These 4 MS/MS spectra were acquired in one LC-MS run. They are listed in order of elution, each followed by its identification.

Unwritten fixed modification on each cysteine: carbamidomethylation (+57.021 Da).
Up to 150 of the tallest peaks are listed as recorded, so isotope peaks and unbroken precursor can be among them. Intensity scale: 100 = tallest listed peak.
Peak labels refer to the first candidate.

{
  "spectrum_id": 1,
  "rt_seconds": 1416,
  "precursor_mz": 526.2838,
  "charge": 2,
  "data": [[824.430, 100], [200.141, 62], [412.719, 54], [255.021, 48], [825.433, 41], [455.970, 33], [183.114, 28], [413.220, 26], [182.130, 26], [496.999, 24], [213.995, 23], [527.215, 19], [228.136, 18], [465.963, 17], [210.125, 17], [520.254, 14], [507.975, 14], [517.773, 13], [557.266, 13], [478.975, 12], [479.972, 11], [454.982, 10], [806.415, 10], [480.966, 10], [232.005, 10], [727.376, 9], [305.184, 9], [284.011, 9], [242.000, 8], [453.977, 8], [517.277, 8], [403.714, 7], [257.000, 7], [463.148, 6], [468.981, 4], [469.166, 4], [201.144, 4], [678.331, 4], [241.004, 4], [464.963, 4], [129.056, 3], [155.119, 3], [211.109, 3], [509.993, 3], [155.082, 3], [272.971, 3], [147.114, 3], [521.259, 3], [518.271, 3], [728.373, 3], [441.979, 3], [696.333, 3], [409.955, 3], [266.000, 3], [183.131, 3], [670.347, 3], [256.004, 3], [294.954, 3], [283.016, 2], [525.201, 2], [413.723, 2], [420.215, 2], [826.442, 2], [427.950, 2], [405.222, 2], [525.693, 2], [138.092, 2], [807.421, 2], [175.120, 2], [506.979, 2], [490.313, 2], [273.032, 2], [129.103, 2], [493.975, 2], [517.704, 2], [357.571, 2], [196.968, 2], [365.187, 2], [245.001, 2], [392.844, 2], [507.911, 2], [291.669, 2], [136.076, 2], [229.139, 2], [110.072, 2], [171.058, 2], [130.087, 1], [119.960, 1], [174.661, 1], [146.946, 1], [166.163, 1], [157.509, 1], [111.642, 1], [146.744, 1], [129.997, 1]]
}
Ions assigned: y1 +K at 147.114, y3 +GT at 305.184, y4 +N[+0.9840] at 420.215, y5 +H at 557.266, y6 +L at 670.347, y7 +G at 727.376, y8 +P at 824.430, y8^2+ at 412.719, b2 +QV at 228.136, y1-H2O at 129.103, y1-NH3 at 130.087, y8-H2O at 806.415, y8-H2O^2+ at 403.714, b2-H2O at 210.125, b2-NH3 at 211.109, b4-NH3 at 365.187, a2 at 200.141, prec-H2O^2+ at 517.277, prec-NH3^2+ at 517.773, internal PG at 155.082, internal PGLHN[+0.9840] at 520.254, H immonium at 110.072, a2 M+1 at 201.144, b2 M+1 at 229.139, y8^2+ M+1 at 413.220, y8^2+ M+2 at 413.723, prec-NH3^2+ M+1 at 518.271, internal PGLHN[+0.9840] M+1 at 521.259, y7 M+1 at 728.373, y8-H2O M+1 at 807.421, y8 M+1 at 825.433, y8 M+2 at 826.442
Candidate: QVPGLHN[+0.9840]GTK
Confidence: firm
Elemental formula: C45H74N14O15 | Precursor mass error: +6.9 ppm | Protein's organism: Homo sapiens | Residues the ladder does not order: Q1-V2, G8-T9

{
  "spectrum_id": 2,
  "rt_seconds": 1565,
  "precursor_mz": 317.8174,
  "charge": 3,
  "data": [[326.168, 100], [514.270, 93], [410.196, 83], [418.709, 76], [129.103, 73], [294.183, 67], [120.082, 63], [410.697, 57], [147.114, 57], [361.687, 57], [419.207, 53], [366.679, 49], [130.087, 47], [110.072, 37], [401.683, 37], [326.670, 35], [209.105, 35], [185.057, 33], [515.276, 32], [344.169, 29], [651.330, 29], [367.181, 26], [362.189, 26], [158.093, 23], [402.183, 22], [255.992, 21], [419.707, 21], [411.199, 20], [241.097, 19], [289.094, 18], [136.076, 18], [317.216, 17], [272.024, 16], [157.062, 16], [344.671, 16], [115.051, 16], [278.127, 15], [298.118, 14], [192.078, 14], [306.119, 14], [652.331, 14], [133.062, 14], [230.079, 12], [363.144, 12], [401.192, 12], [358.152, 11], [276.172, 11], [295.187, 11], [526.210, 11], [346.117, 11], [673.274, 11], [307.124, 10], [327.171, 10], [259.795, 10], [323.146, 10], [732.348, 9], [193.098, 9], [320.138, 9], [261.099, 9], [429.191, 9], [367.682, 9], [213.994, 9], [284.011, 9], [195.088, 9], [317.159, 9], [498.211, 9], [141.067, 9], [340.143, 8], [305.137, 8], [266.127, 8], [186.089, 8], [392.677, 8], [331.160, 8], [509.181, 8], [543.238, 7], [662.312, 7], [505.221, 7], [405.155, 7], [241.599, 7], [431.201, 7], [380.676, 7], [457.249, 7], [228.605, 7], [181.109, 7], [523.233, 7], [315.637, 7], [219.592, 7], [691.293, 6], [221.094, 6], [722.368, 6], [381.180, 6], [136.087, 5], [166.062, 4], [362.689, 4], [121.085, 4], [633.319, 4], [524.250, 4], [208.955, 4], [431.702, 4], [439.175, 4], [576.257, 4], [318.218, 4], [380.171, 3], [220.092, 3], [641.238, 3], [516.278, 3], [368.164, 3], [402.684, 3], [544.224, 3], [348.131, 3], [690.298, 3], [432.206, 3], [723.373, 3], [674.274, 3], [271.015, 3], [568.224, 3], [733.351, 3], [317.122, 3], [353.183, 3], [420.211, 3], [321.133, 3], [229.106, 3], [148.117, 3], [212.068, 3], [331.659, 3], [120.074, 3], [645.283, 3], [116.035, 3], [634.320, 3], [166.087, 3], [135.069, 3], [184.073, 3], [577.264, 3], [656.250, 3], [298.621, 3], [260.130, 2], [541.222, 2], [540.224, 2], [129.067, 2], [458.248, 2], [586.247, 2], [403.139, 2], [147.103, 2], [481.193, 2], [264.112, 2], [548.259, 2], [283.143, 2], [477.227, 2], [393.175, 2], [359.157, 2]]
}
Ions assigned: y1 +K at 147.114, y2 +F at 294.183, y3 +Y at 457.249, y4 +G at 514.270, y5 +H at 651.330, y5^2+ at 326.168, y6 +A at 722.368, y6^2+ at 361.687, y7^2+ +N at 418.709, b2 +N[+0.9840]N at 230.079, b4^2+ +AH at 219.592, y1-H2O at 129.103, y1-NH3 at 130.087, y2-H2O at 276.172, y7-NH3^2+ at 410.196, b2-H2O at 212.068, b6-NH3 at 641.238, internal NA-CO at 158.093, internal AH-CO at 181.109, internal NA at 186.089, internal GY-CO at 193.098, internal HG at 195.088, internal AH at 209.105, internal GY at 221.094, internal AHG at 266.127, internal NAH at 323.146, internal HGY at 358.152, internal GYF at 368.164, internal NAHG at 380.171, internal AHGY at 429.191, internal HGYF at 505.221, H immonium at 110.072, F immonium at 120.082, Y immonium at 136.076, F immonium M+1 at 121.085, y1 M+1 at 148.117, b4^2+ M+1 at 220.092, y2 M+1 at 295.187, y5^2+ M+1 at 326.670, y5^2+ M+2 at 327.171, internal HGY M+1 at 359.157, y6^2+ M+1 at 362.189, y6^2+ M+2 at 362.689, y7-NH3^2+ M+1 at 410.697, y7-NH3^2+ M+2 at 411.199, y7^2+ M+1 at 419.207, y7^2+ M+2 at 419.707, y7^2+ M+3 at 420.211, y3 M+1 at 458.248, y4 M+1 at 515.276, y4 M+2 at 516.278, y5 M+1 at 652.331, y6 M+1 at 723.373
Candidate: N[+0.9840]NAHGYFK
Confidence: good
Could also be: NN[+0.9840]AHGYFK - speculative
The site of the modification is ambiguous.
Elemental formula: C43H58N12O13 | Precursor mass error: +6.0 ppm | Protein's organism: Homo sapiens | Residues the ladder does not order: none

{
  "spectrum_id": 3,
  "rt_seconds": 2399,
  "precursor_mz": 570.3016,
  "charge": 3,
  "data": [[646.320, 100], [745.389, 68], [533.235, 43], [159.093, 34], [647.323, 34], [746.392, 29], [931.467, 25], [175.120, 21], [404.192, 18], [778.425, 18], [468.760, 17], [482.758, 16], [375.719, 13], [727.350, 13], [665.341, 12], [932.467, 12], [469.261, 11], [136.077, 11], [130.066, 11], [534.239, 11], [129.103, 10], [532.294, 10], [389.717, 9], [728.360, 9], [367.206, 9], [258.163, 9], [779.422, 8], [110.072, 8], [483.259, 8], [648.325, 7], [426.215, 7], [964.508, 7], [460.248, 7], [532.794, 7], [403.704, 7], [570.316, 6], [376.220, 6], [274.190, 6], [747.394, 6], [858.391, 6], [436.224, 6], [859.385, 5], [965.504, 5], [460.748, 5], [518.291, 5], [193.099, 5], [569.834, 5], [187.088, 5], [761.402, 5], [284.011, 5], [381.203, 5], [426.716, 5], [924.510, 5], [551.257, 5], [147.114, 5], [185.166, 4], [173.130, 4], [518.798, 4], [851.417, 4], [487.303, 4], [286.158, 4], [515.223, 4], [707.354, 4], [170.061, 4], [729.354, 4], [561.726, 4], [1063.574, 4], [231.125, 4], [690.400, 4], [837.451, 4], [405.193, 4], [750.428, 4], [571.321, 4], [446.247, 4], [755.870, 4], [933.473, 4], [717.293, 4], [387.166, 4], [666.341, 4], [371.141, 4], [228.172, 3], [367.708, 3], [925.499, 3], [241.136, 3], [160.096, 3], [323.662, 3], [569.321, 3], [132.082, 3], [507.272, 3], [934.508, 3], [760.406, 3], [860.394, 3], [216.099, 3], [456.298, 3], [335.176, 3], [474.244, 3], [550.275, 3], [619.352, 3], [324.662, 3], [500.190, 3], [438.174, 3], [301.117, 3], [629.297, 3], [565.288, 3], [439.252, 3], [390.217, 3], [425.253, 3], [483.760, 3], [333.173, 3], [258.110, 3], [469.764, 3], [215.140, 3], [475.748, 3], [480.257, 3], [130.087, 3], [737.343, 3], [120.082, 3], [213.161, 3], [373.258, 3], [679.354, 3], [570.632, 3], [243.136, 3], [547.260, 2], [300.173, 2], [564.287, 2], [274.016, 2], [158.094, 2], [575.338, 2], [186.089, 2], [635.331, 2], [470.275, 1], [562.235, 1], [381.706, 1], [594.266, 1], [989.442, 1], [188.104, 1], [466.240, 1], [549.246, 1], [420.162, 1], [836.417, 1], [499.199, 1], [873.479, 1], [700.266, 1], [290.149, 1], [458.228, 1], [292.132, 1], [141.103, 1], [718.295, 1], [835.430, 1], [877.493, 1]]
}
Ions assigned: y1 +R at 175.120, y2 +D at 290.149, y3 +N at 404.192, y4 +E at 533.235, y5 +L at 646.320, y5^2+ at 323.662, y6 +V at 745.389, y7 +W at 931.467, y7^2+ at 466.240, b2 +VK at 228.172, b4 +HN[+0.9840] at 480.257, b6 +GQ at 665.341, b6^2+ at 333.173, b7 +I at 778.425, b7^2+ at 389.717, b8 +W at 964.508, b8^2+ at 482.758, b9 +V at 1063.574, b9^2+ at 532.294, y1-NH3 at 158.094, y3-NH3 at 387.166, y4-H2O at 515.223, y5-NH3 at 629.297, b7-NH3 at 761.402, b7-NH3^2+ at 381.203, b8-NH3^2+ at 474.244, a7 at 750.428, internal VL-CO at 185.166, internal GQ at 186.089, internal VL at 213.161, internal LE-CO at 215.140, internal LE at 243.136, internal WV-CO at 258.163, internal WV at 286.158, internal IW at 300.173, internal N[+0.9840]GQ at 301.117, internal HN[+0.9840]GQ at 438.174, H immonium at 110.072, W immonium at 159.093, W immonium M+1 at 160.096, b7-NH3^2+ M+1 at 381.706, b7^2+ M+1 at 390.217, y3 M+1 at 405.193, b8^2+ M+1 at 483.259, b8^2+ M+2 at 483.760, b9^2+ M+1 at 532.794, y4 M+1 at 534.239, y5 M+1 at 647.323, y5 M+2 at 648.325, b6 M+1 at 666.341, y6 M+1 at 746.392, y6 M+2 at 747.394, b7 M+1 at 779.422, y7 M+1 at 932.467, y7 M+2 at 933.473, b8 M+1 at 965.504
Candidate: VKHN[+0.9840]GQIWVLENDR
Confidence: good
Elemental formula: C75H117N23O23 | Precursor mass error: +8.0 ppm | Protein's organism: Homo sapiens | Residues the ladder does not order: V1-K2, H3-N4, G5-Q6

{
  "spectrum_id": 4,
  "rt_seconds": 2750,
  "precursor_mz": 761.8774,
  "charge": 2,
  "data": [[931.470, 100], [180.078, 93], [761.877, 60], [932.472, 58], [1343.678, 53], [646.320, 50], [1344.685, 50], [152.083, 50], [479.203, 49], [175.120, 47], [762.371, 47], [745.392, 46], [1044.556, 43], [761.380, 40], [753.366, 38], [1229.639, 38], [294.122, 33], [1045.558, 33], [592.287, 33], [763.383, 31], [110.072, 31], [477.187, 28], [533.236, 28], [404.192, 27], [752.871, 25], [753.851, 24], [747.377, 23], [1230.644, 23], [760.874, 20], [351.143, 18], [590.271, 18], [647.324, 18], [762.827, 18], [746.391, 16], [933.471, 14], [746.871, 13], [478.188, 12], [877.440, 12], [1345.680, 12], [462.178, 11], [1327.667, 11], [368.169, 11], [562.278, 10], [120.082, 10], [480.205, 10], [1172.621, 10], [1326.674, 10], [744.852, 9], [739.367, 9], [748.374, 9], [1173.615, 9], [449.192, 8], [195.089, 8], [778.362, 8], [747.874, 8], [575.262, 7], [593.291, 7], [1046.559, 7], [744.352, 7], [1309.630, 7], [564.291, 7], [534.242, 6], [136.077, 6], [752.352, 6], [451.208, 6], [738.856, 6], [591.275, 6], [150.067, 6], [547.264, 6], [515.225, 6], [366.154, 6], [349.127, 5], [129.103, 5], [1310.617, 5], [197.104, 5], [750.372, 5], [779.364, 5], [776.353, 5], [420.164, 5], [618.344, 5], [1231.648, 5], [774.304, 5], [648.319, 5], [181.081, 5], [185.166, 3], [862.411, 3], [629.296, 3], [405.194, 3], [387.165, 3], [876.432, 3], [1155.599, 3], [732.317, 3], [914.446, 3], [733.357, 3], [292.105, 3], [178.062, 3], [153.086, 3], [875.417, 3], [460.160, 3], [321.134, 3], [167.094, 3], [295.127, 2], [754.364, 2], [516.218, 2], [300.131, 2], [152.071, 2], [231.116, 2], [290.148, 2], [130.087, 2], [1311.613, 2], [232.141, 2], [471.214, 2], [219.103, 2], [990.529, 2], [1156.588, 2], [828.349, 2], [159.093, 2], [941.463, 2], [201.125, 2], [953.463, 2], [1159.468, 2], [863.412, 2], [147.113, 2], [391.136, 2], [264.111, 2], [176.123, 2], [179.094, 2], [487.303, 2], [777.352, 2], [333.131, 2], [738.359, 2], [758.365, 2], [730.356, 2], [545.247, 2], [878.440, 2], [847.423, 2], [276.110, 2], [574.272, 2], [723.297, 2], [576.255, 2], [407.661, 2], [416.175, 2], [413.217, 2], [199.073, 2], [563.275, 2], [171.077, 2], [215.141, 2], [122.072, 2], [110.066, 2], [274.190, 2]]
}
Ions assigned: y1 +R at 175.120, y2 +D at 290.148, y3 +N at 404.192, y4 +E at 533.236, y5 +L at 646.320, y6 +V at 745.392, y7 +W at 931.470, y8 +I at 1044.556, y9 +Q at 1172.621, y10 +G at 1229.639, y11 +N at 1343.678, b1 +[+42.0106]-H at 180.078, b2 +N at 294.122, b3 +G at 351.143, b4 +Q at 479.203, b5 +I at 592.287, b6 +W at 778.362, b7 +V at 877.440, b8 +L at 990.529, y3-NH3 at 387.165, y4-H2O at 515.225, y5-NH3 at 629.296, y7-NH3 at 914.446, b2-H2O at 276.110, b3-H2O at 333.131, b4-NH3 at 462.178, b5-H2O at 574.272, b5-NH3 at 575.262, a1 at 152.083, a4 at 451.208, a5 at 564.291, a6 at 750.372, prec-H2O^2+ at 752.871, prec-NH3^2+ at 753.366, prec^2+ at 761.877, internal NGQ at 300.131, internal NGQI at 413.217, H immonium at 110.072, W immonium at 159.093, a1 M+1 at 153.086, y1 M+1 at 176.123, b1 M+1 at 181.081, b2 M+1 at 295.127, y3 M+1 at 405.194, b4 M+1 at 480.205, y4 M+1 at 534.242, b5 M+1 at 593.291, y5 M+1 at 647.324, y6 M+1 at 746.391, b6 M+1 at 779.364, b7 M+1 at 878.440, y7 M+1 at 932.472, y7 M+2 at 933.471, y8 M+1 at 1045.558, y8 M+2 at 1046.559, y9 M+1 at 1173.615, y10 M+1 at 1230.644, y10 M+2 at 1231.648, y11 M+1 at 1344.685, y11 M+2 at 1345.680
Candidate: [+42.0106]-HNGQIWVLENDR
Confidence: firm
Elemental formula: C66H99N21O21 | Precursor mass error: +5.1 ppm | Protein's organism: Homo sapiens | Residues the ladder does not order: none

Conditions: In terms of species, the sample is from Homo sapiens. enzyme=trypsin. Fragmentation = HCD.